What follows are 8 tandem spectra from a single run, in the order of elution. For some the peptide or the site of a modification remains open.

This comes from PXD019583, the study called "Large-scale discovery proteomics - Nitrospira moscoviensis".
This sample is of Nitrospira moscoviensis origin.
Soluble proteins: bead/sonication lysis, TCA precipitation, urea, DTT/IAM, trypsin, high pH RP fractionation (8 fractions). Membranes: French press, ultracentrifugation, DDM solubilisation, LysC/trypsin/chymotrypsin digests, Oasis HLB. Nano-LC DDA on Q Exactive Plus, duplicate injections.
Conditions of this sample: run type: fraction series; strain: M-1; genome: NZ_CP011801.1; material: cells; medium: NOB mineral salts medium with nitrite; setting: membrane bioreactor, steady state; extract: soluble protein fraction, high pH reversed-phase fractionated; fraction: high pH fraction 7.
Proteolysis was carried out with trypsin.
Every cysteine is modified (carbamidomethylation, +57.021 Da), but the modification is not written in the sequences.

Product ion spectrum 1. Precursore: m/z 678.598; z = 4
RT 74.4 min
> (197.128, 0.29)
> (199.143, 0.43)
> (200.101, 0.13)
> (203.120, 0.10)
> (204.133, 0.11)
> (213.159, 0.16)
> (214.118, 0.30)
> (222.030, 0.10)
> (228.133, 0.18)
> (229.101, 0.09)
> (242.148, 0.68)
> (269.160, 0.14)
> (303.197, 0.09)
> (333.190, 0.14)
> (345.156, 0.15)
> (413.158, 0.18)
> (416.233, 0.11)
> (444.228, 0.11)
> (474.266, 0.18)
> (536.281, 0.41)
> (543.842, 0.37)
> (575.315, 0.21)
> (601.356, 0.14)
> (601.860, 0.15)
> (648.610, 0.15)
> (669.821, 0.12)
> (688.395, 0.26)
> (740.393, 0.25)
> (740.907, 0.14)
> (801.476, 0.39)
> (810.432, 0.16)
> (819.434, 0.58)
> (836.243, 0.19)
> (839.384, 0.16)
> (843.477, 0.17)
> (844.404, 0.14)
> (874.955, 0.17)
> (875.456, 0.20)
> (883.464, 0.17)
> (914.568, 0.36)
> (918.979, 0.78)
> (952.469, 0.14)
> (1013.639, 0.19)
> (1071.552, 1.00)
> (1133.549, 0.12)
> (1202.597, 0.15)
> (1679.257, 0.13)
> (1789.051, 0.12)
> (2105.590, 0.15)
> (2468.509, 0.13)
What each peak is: 333.190 (y2 +WK), 1071.552 (y9), 536.281 (y9(2+)), 1202.597 (y10 +M), 242.148 (b3 +AAV), 952.469 (b10), 444.228 (y3-18), 413.158 (SMGH internal)
Possible sequences:
1. AAVLNASMGHIQITTMPAVARDEWK isolated at M+1 (60%)

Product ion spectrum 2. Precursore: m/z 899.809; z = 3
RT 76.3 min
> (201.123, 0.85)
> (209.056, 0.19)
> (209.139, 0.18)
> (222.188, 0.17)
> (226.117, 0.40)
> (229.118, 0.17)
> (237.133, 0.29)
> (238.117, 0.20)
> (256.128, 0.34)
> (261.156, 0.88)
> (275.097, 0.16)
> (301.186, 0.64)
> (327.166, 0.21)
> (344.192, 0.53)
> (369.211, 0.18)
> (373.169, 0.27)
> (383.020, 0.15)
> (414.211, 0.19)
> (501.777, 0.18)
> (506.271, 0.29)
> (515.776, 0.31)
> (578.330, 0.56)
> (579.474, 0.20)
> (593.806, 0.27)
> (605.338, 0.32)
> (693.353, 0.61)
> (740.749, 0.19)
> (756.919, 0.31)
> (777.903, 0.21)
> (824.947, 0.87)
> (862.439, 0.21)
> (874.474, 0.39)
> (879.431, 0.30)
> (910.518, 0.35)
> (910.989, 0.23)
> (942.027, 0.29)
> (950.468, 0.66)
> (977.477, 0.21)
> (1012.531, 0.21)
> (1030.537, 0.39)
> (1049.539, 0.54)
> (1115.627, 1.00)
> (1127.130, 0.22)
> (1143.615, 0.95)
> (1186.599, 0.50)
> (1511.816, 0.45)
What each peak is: 261.156 (y2 +NK), 578.330 (y5 +GFL), 693.353 (y6 +N(deam)), 879.431 (y7 +W), 950.468 (y8 +A), 1049.539 (y9 +V), 1186.599 (y10 +H), 593.806 (y10(2+)), 777.903 (y14(2+)), 229.118 (b2 +EV), 373.169 (b4 +SG), 1030.537 (b10), 515.776 (b10(2+)), 1143.615 (b11 +I), 1511.816 (b15), 824.947 (b16(2+) +H), 874.474 (b17(2+) +V), 1012.531 (b10-18), 201.123 (a2), 1115.627 (a11), 209.139 (HV-28 internal), 237.133 (HV internal), 238.117 (PSA-18 internal), 256.128 (PSA internal), 369.211 (IPSA internal), 506.271 (PSAIH internal), 605.338 (PSAIHV internal)
Possible sequences:
1. EVSGIPRPGHIPSAIHVAWN(deam)GFLNK (90%)
PTMs: deamidation on N20
Explained intensity: 71%
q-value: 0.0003

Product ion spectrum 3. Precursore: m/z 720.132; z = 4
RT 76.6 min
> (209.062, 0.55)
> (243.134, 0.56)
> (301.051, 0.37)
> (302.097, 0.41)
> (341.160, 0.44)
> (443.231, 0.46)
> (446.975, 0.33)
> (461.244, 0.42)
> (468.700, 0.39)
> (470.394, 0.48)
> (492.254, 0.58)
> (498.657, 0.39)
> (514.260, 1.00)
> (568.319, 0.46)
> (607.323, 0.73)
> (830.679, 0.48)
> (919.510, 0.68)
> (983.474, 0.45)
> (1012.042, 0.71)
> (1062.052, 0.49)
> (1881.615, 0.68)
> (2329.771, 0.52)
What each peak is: 919.510 (y15(2+)), 243.134 (b2 +LE), 568.319 (y9-18(2+))
Possible sequences:
1. LENIDVPEQWSQLAVDILAQKYFR isolated at M+2 (30%)
2. VGDEIEIVGLRPTQSTVVTGVEM(ox)FRK isolated at M+1 (5%)
The fragments do not clearly separate these candidates.

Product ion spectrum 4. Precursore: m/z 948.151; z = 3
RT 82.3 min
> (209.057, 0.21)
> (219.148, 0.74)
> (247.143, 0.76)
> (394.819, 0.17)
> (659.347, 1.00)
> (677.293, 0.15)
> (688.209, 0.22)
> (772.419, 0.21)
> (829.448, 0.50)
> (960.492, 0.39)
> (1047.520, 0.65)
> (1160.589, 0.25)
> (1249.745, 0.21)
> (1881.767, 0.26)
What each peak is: 659.347 (y7), 772.419 (y8 +L), 829.448 (y9 +G), 960.492 (y10 +M), 1047.520 (y11 +S), 1160.589 (y12 +L), 247.143 (b2 +VF), 219.148 (a2)
Possible sequences:
1. VFVDSDLEHKGNLNLLSMGLPSAAASR isolated at M+1 (45%)
2. VFVDSDLEHKGN(deam)LNLLSMGLPSAAASR (25%)
3. VFVDSDLEHKGNLN(deam)LLSMGLPSAAASR (20%)
A deamidated peptide is hard to tell from a heavier isotope of the unmodified one.

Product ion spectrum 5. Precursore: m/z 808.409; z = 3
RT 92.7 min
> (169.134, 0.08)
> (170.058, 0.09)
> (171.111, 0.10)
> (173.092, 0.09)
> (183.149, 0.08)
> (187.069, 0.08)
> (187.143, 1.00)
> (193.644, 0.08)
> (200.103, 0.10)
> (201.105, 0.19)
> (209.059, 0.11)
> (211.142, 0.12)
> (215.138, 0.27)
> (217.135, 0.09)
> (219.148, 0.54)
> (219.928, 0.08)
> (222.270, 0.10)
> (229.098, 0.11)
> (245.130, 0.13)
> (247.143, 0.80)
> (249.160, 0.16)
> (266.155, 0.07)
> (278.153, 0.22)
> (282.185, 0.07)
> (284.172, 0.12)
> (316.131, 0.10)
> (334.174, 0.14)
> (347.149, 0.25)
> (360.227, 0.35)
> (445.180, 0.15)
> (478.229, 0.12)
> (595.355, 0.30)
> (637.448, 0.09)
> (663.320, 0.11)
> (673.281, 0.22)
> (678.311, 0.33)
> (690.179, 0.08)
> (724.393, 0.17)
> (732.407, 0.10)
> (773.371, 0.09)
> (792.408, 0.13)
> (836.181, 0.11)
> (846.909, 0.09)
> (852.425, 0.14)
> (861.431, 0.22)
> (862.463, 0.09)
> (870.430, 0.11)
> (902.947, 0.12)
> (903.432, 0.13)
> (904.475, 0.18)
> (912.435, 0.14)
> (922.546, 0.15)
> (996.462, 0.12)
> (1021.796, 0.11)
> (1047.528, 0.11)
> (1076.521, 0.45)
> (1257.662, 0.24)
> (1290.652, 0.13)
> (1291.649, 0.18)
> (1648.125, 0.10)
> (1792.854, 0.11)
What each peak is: 284.172 (y2 +HK), 595.355 (y5 +PTL), 732.407 (y6 +H), 1047.528 (y8 +WE), 1257.662 (y10 +PL), 247.143 (b2 +FV), 360.227 (b3 +L), 219.148 (a2), 316.131 (PMS internal), 663.320 (PLWEH internal), 673.281 (PMSELD internal)
Possible sequences:
1. FVLMPMSELDPLWEHPTLHK isolated at M+3 (90%)
PTMs: none
Explained intensity: 28%
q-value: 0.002

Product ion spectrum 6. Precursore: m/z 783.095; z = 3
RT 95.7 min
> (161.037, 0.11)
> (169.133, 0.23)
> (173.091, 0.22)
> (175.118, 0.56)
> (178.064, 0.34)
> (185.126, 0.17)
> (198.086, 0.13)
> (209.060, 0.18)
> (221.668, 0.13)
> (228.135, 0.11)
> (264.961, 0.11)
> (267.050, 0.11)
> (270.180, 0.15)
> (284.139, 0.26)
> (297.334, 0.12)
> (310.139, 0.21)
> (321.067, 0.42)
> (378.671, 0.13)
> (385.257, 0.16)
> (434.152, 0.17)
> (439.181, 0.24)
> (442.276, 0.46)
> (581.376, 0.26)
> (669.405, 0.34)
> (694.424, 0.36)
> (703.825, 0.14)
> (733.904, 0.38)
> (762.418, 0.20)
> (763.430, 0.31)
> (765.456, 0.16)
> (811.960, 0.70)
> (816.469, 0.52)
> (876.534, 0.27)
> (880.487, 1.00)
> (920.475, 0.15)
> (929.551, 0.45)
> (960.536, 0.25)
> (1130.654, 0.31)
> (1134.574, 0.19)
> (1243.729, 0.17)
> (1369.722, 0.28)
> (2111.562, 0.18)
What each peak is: 175.118 (y1 +R), 385.257 (y3 +PI), 442.276 (y4 +G), 669.405 (y6 +NL), 816.469 (y7 +F), 929.551 (y8 +I), 1369.722 (y12), 733.904 (y13(2+) +P), 694.424 (b6), 765.456 (b7 +A), 880.487 (b8 +D), 228.135 (NL internal), 310.139 (DPP internal), 439.181 (PPDE internal)
Possible sequences:
1. LRLPVDADPPDEVIFNLGPIR isolated at M+1 (99%)
PTMs: none
Explained intensity: 46%
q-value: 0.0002

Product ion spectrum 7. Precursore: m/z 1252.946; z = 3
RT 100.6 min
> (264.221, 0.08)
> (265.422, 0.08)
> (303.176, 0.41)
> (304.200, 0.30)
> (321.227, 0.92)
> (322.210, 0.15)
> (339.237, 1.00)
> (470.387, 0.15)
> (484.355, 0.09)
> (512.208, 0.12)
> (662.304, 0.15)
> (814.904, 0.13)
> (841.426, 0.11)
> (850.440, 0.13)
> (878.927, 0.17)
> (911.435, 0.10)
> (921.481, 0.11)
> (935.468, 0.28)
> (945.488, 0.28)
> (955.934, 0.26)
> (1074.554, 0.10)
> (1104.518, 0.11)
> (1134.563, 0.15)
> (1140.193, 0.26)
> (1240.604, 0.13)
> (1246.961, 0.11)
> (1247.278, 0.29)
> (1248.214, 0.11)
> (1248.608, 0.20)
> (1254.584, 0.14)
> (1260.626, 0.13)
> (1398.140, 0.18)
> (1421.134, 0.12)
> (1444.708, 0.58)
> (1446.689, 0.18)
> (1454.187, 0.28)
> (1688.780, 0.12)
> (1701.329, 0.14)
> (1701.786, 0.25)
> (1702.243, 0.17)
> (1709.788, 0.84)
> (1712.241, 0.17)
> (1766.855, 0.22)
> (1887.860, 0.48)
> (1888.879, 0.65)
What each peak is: 303.176 (y2 +QR), 662.304 (y5 +TEE), 945.488 (y8 +GIL), 1074.554 (y9 +E), 1260.626 (y10 +W), 1444.708 (y12 +PS), 1887.860 (y17), 1248.608 (y23(2+)), 1454.187 (y26(2+) +LFE(na)), 1709.788 (y31(2+)), 1140.193 (y31(3+)), 339.237 (b3 +KPI), 850.440 (b8), 878.927 (b16(2+)), 935.468 (b17(2+) +L), 814.904 (y14-18(2+)), 321.227 (b3-18), 322.210 (b3-17), 841.426 (b15-18(2+)), 1240.604 (b24-17(2+)), 1398.140 (b26-17(2+)), 1246.961 (precursor-18(3+)), 1247.278 (precursor-17(3+)), 512.208 (PGQND internal), 1888.879 (y17 isotope)
Possible sequences:
1. KPIPGQNDLFETVTHGLPGSAMPSWEGILTEEQR plus a sodium ion in place of a proton (+21.982 Da), site not determined (40%)

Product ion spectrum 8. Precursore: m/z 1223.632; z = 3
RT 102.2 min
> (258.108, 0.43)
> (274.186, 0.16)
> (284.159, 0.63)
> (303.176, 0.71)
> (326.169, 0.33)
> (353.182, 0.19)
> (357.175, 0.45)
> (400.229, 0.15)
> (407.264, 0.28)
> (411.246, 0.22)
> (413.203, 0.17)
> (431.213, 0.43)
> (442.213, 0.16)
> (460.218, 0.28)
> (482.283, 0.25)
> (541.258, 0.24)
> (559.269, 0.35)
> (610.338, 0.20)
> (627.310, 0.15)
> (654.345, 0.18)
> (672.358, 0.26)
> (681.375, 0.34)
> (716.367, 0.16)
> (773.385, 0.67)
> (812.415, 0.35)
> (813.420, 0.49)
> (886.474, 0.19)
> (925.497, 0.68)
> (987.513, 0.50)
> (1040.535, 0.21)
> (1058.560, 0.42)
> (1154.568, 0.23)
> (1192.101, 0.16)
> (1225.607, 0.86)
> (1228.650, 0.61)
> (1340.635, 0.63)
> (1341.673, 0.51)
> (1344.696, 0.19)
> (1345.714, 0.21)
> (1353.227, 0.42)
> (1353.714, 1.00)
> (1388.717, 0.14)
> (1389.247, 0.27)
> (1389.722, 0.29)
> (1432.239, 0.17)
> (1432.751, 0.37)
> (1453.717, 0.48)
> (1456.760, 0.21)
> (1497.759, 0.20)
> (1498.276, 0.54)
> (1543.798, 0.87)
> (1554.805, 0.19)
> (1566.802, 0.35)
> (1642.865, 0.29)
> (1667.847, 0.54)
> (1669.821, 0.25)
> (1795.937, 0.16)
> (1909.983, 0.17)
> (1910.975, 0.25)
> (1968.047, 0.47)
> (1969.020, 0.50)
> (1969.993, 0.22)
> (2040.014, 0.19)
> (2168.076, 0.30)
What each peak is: 274.186 (y2 +VR), 411.246 (y3 +H), 482.283 (y4 +A), 610.338 (y5 +Q), 681.375 (y6 +A), 812.415 (y7 +M), 925.497 (y8 +L), 1040.535 (y9 +D), 1154.568 (y10 +N), 1225.607 (y11 +A), 1340.635 (y12 +D), 1453.717 (y13 +L), 1566.802 (y14 +L), 1667.847 (y15 +T), 1795.937 (y16 +K), 1910.975 (y17 +N(deam)), 2040.014 (y18 +E), 1192.101 (y21(2+) +TIE), 1353.714 (y24(2+) +PIL), 1389.247 (y25(2+) +A), 1432.751 (y26(2+) +S), 1498.276 (y27(2+) +M), 1554.805 (y28(2+) +I), 431.213 (b4), 559.269 (b5 +Q), 672.358 (b6 +I), 1344.696 (y24-18(2+)), 284.159 (b3-18), 413.203 (b4-18), 541.258 (b5-18), 654.345 (b6-18), 258.108 (EQ internal), 357.175 (VEQ internal), 460.218 (QIMS internal), 813.420 (y7 isotope)
Possible sequences:
1. TTVEQIMSAPILTIEEN(deam)KTLLDANDLMAQAHVR isolated at M+2 (45%)
2. TTVEQIMSAPILTIEENKTLLDANDLMAQAHVR isolated at M+3 (40%)
A deamidated peptide is hard to tell from a heavier isotope of the unmodified one.